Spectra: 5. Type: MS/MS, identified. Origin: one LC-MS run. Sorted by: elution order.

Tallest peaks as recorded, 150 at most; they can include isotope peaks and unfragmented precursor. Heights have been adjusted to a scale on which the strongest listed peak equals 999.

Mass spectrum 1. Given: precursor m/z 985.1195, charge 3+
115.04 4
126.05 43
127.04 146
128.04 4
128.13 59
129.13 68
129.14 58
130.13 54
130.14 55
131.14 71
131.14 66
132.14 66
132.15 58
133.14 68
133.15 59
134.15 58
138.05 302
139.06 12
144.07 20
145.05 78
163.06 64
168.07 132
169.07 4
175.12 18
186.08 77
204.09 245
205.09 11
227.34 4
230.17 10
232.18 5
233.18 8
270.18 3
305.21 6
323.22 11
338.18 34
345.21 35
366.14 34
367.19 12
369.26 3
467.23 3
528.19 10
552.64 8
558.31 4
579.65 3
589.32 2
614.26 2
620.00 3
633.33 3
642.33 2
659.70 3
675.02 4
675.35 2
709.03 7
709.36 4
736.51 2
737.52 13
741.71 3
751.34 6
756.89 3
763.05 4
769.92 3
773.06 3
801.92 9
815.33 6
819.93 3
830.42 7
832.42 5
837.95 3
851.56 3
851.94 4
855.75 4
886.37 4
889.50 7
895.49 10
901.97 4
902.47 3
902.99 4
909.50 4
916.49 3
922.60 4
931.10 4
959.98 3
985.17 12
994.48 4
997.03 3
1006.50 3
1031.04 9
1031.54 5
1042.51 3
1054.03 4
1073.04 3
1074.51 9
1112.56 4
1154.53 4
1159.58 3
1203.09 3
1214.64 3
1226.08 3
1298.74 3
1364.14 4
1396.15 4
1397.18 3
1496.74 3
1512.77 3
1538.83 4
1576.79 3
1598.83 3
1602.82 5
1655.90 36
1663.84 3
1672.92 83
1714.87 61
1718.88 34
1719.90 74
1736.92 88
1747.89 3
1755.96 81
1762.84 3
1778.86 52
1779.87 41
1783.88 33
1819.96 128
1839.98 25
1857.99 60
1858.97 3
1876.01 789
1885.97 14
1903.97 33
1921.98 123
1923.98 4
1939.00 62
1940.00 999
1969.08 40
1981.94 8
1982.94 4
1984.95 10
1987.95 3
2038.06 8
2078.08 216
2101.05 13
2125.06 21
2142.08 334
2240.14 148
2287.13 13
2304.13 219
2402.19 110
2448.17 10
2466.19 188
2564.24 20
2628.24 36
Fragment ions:
  175.12 y1 +R
  338.18 y2 +Y
  737.52 b1 +[+304.2071]-K[+304.2071]
  751.34 y6-CH4SO
  138.05 oxonium HexNAc fragment
  144.07 oxonium HexNAc fragment
  168.07 oxonium HexNAc-2H2O
  186.08 oxonium HexNAc-H2O
  204.09 oxonium HexNAc
  366.14 oxonium HexHexNAc
  1736.92 Y0
  1940.00 Y1
  305.21 intact tag
  128.13 reporter ion
  129.13 reporter ion
  129.14 reporter ion
  130.13 reporter ion
  130.14 reporter ion
  131.14 reporter ion
  131.14 reporter ion
  132.14 reporter ion
  132.15 reporter ion
  133.14 reporter ion
  133.15 reporter ion
  134.15 reporter ion
  139.06 oxonium HexNAc fragment 13C
  169.07 oxonium HexNAc-2H2O 13C
  205.09 oxonium HexNAc 13C
What it could be:
1. [+304.2071]-K[+304.2071]N[+1216.4229]ASNM[+15.9949]EYR: 90%
Modifications: a TMTpro tag on the N-terminus, a TMTpro tag on K1, an N-glycan of composition HexNAc2Hex5 on N2 and oxidation on M6 | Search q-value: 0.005 | Protein match: Neuroplastin (Nptn, P97546) | Stretches of unproven order: N2-E7

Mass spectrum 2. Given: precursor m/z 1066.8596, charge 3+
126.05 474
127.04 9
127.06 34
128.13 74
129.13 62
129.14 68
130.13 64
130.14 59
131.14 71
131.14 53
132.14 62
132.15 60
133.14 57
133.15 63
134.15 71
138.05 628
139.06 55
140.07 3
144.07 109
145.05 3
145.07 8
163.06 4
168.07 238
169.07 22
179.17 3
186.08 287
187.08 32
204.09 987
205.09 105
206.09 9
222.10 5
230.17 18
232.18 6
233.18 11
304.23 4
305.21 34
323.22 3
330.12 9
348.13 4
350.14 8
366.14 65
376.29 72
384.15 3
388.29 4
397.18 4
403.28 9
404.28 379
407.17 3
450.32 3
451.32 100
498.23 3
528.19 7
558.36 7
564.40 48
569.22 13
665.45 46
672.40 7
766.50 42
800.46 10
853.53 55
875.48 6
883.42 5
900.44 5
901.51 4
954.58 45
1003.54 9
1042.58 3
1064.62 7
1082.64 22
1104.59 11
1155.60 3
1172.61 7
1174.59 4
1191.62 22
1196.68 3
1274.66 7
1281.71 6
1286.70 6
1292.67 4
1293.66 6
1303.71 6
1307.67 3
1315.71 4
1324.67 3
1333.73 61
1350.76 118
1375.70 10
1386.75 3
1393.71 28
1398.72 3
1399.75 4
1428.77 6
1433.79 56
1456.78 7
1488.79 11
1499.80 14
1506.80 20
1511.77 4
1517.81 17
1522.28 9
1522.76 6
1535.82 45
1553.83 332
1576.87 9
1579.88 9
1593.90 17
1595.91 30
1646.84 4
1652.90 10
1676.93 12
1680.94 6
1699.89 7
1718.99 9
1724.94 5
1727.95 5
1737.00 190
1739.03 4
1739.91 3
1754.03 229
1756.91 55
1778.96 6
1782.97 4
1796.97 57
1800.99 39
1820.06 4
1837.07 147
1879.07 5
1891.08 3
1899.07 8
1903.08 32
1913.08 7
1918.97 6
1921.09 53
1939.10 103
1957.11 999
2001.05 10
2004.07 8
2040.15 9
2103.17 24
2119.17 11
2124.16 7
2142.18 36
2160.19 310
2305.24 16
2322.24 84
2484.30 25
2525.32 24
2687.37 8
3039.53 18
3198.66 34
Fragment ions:
  451.32 y1 +K[+304.2071]
  564.40 y2 +L
  665.45 y3 +T
  766.50 y4 +T
  853.53 y5 +S
  954.58 y6 +T
  1082.64 y7 +Q
  1350.76 y10 +PGN
  404.28 b1 +[+304.2071]-V
  800.46 b5
  1333.73 y10-NH3
  376.29 a1
  138.05 oxonium HexNAc fragment
  144.07 oxonium HexNAc fragment
  168.07 oxonium HexNAc-2H2O
  186.08 oxonium HexNAc-H2O
  204.09 oxonium HexNAc
  366.14 oxonium HexHexNAc
  1754.03 Y0
  1957.11 Y1
  2103.17 Y1+Fuc
  2160.19 Y2
  2322.24 Y3
  2484.30 Y4
  397.18 int. PGNQ
  498.23 int. PGNQT
  305.21 intact tag
  128.13 reporter ion
  129.13 reporter ion
  129.14 reporter ion
  130.13 reporter ion
  130.14 reporter ion
  131.14 reporter ion
  131.14 reporter ion
  132.14 reporter ion
  132.15 reporter ion
  133.14 reporter ion
  133.15 reporter ion
  134.15 reporter ion
  139.06 oxonium HexNAc fragment 13C
  145.07 oxonium HexNAc fragment 13C
  169.07 oxonium HexNAc-2H2O 13C
  187.08 oxonium HexNAc-H2O 13C
  205.09 oxonium HexNAc 13C
  206.09 oxonium HexNAc 13C2
What it could be:
1. [+304.2071]-VPGN[+1444.5339]QTSTTLK[+304.2071]: 90%
Modifications: a TMTpro tag on the N-terminus, an N-glycan of composition HexNAc4Hex3Fuc1 on N4 and a TMTpro tag on K11 | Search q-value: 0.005 | Stretches of unproven order: P2-N4

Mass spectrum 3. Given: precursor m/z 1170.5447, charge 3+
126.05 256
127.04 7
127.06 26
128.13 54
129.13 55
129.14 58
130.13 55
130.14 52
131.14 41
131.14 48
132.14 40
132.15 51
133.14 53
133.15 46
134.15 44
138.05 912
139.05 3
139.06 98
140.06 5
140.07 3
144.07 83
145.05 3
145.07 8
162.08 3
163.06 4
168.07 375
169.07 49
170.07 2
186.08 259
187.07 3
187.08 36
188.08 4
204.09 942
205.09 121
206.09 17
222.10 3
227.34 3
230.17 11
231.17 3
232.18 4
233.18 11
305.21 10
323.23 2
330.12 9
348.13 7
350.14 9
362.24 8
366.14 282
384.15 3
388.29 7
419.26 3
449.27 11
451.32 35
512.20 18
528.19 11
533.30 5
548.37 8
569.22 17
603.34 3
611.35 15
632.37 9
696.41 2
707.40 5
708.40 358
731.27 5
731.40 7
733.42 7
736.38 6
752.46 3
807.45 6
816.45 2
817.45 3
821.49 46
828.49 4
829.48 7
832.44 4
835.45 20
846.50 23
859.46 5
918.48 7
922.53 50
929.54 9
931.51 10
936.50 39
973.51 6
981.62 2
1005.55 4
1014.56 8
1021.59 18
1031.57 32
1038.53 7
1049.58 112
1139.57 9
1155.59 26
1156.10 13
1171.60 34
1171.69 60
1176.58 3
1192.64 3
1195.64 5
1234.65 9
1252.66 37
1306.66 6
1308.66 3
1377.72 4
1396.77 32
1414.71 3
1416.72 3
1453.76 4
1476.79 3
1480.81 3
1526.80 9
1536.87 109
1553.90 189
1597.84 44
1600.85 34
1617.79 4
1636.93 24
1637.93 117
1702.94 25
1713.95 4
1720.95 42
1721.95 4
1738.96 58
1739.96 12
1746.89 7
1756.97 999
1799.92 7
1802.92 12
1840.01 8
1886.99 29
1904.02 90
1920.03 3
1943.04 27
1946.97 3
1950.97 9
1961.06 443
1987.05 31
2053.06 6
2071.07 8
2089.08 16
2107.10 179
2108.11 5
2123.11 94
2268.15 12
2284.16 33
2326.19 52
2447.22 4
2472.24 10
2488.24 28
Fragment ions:
  451.32 y1 +K[+304.2071]
  611.35 y2 +C[+57.0215]
  708.40 y3 +P
  821.49 y4 +L
  922.53 y5 +T
  1021.59 y6 +V
  846.50 b6
  138.05 oxonium HexNAc fragment
  144.07 oxonium HexNAc fragment
  168.07 oxonium HexNAc-2H2O
  186.08 oxonium HexNAc-H2O
  204.09 oxonium HexNAc
  366.14 oxonium HexHexNAc
  512.20 oxonium HexHexNAcFuc
  528.19 oxonium Hex2HexNAc
  1553.90 Y0
  1756.97 Y1
  2284.16 Y4
  305.21 intact tag
  128.13 reporter ion
  129.13 reporter ion
  129.14 reporter ion
  130.13 reporter ion
  130.14 reporter ion
  131.14 reporter ion
  131.14 reporter ion
  132.14 reporter ion
  132.15 reporter ion
  133.14 reporter ion
  133.15 reporter ion
  134.15 reporter ion
  139.06 oxonium HexNAc fragment 13C
  145.07 oxonium HexNAc fragment 13C
  169.07 oxonium HexNAc-2H2O 13C
  170.07 oxonium HexNAc-2H2O 13C2
  187.08 oxonium HexNAc-H2O 13C
  188.08 oxonium HexNAc-H2O 13C2
  205.09 oxonium HexNAc 13C
  206.09 oxonium HexNAc 13C2
What it could be:
1. [+304.2071]-GGNVTLPC[+57.0215]K[+304.2071] with an N-glycan of about 1956 Da, composition not settled: 90%

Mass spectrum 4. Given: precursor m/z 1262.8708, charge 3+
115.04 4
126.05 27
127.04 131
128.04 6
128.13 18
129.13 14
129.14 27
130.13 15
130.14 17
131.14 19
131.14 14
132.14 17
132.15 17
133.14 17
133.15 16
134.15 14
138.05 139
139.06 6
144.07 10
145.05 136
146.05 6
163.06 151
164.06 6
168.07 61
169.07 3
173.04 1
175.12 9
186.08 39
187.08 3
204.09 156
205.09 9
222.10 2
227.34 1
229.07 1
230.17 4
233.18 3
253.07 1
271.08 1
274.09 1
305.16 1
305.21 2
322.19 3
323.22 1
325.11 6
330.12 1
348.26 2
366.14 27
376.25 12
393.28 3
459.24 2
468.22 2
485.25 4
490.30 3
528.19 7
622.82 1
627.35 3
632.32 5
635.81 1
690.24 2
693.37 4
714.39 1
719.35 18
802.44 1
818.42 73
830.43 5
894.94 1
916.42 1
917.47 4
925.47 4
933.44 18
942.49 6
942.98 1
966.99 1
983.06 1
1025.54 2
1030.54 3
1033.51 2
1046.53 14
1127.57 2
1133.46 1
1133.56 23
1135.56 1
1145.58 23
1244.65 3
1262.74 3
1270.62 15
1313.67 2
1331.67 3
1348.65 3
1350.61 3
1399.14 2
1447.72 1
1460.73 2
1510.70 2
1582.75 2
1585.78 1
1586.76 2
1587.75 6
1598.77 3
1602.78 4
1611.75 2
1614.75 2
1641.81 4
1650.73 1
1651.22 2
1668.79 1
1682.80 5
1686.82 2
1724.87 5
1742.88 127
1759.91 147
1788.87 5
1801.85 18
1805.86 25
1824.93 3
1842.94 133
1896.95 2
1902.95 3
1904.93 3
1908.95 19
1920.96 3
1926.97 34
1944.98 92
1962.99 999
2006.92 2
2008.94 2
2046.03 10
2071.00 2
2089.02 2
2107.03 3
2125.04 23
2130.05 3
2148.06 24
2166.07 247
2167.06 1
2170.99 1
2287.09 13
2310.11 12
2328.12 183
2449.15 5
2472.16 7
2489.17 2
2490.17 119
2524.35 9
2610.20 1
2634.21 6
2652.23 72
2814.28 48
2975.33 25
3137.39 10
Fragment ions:
  719.35 y5
  818.42 y6 +V
  933.44 y7 +D
  1046.53 y8 +L
  1133.56 y9 +S
  1270.62 y10 +H
  376.25 b1 +[+304.2071]-A
  138.05 oxonium HexNAc fragment
  168.07 oxonium HexNAc-2H2O
  186.08 oxonium HexNAc-H2O
  204.09 oxonium HexNAc
  366.14 oxonium HexHexNAc
  1759.91 Y0
  1962.99 Y1
  2166.07 Y2
  2328.12 Y3
  2490.17 Y4
  2652.23 Y5
  305.21 intact tag
  128.13 reporter ion
  129.13 reporter ion
  129.14 reporter ion
  130.13 reporter ion
  130.14 reporter ion
  131.14 reporter ion
  131.14 reporter ion
  132.14 reporter ion
  132.15 reporter ion
  133.14 reporter ion
  133.15 reporter ion
  134.15 reporter ion
  139.06 oxonium HexNAc fragment 13C
  169.07 oxonium HexNAc-2H2O 13C
  187.08 oxonium HexNAc-H2O 13C
  205.09 oxonium HexNAc 13C
  2167.06 Y2 13C
What it could be:
1. [+304.2071]-AN[+2026.6870]HSLDVSFYFR: 90%
Modifications: a TMTpro tag on the N-terminus and an N-glycan of composition HexNAc2Hex10 on N2 | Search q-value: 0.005 | Protein match: Contactin-associated protein 1 (Cntnap1, P97846) | Stretches of unproven order: S8-R12

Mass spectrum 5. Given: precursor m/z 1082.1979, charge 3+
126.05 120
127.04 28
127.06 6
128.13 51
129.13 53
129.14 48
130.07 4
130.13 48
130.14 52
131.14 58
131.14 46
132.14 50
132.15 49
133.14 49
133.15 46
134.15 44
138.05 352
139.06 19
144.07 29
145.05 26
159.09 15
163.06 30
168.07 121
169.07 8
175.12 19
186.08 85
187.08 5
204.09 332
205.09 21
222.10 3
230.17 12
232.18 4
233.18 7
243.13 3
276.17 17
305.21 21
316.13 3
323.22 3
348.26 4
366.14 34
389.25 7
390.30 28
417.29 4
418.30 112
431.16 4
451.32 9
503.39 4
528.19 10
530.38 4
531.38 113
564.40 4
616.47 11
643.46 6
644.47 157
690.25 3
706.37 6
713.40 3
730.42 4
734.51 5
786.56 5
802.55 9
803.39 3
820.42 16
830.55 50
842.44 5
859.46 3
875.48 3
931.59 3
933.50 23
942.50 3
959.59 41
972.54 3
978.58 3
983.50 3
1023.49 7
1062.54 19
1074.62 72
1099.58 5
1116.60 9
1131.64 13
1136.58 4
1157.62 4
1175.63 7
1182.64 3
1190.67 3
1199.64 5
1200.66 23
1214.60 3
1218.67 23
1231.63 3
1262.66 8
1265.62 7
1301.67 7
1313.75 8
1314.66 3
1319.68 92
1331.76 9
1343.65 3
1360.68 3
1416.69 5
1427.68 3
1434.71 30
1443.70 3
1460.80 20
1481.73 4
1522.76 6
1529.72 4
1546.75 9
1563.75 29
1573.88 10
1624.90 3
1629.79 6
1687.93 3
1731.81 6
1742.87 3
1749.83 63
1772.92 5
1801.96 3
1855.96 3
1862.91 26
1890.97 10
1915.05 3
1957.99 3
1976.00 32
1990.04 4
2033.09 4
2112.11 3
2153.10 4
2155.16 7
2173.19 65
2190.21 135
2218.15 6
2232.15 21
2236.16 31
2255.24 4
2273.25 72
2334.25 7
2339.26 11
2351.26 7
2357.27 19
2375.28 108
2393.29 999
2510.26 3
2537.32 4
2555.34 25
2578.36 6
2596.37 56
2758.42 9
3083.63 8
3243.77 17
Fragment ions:
  175.12 y1 +R
  276.17 y2 +T
  418.30 b1 +[+304.2071]-I
  531.38 b2 +L
  644.47 b3 +I
  830.55 b4 +W
  959.59 b5 +E
  1074.62 b6 +D
  1131.64 b7 +G
  1218.67 b8 +S
  1460.80 b10 +LE
  1200.66 b8-H2O
  390.30 a1
  616.47 a3
  802.55 a4
  931.59 a5
  1190.67 a8
  138.05 oxonium HexNAc fragment
  144.07 oxonium HexNAc fragment
  168.07 oxonium HexNAc-2H2O
  186.08 oxonium HexNAc-H2O
  204.09 oxonium HexNAc
  366.14 oxonium HexHexNAc
  528.19 oxonium Hex2HexNAc
  2190.21 Y0
  2393.29 Y1
  2596.37 Y2
  243.13 int. LE
  316.13 int. WE
  431.16 int. WED
  159.09 imm W
  305.21 intact tag
  128.13 reporter ion
  129.13 reporter ion
  129.14 reporter ion
  130.13 reporter ion
  130.14 reporter ion
  131.14 reporter ion
  131.14 reporter ion
  132.14 reporter ion
  132.15 reporter ion
  133.14 reporter ion
  133.15 reporter ion
  134.15 reporter ion
  139.06 oxonium HexNAc fragment 13C
  169.07 oxonium HexNAc-2H2O 13C
  187.08 oxonium HexNAc-H2O 13C
  205.09 oxonium HexNAc 13C
What it could be:
1. [+304.2071]-ILIWEDGSLEINN[+1054.3700]ITR: 90%
Modifications: a TMTpro tag on the N-terminus and an N-glycan of composition HexNAc2Hex4 on N13 | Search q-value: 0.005 | Protein match: Contactin-1 (Cntn1, Q63198) | Stretches of unproven order: L9-E10, I11-I14

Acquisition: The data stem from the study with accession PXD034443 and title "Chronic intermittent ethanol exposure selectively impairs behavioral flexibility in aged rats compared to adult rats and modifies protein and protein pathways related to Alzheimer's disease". Taxon: Rattus norvegicus. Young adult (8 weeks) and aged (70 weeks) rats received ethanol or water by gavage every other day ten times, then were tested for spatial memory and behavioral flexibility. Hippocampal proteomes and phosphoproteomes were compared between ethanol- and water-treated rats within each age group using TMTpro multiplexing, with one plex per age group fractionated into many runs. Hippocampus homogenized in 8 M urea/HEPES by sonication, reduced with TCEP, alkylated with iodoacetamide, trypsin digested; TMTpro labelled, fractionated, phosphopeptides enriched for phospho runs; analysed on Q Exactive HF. The sample: material: hippocampus; time: aged (70 weeks old at start); tmt mix: ethanol gavage and water gavage rats; fraction: 4. Proteolysis: trypsin. The measurements were made on Q Exactive HF.